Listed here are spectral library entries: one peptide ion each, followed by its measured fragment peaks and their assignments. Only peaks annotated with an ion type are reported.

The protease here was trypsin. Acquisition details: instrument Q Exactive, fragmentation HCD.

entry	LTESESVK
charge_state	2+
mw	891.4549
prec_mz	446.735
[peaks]
86.097 (100) imm L/I
678.330 (43) y(6)
779.377 (36) y(7)
187.144 (34) a(2)
215.139 (20) b(2)
549.289 (14) y(5)
72.082 (8) imm V
197.129 (8) b(2)-H2O
660.320 (7) y(6)-H2O
147.113 (7) y(1)
333.213 (6) y(3)
390.191 (4) y(7)^2+
129.102 (3) y(1)-H2O
761.369 (3) y(7)-H2O
74.061 (3) imm T
102.056 (3) imm E
203.103 (3) TE-CO internal
246.182 (3) y(2)
437.729 (3) precursor-H2O^2+
326.172 (2) b(3)-H2O
231.098 (2) TE internal
381.189 (2) y(7)-H2O^2+
304.114 (1) SES internal
84.082 (1) imm K-NH3
217.082 (1) ES internal
ID confidence: almost certain, 99%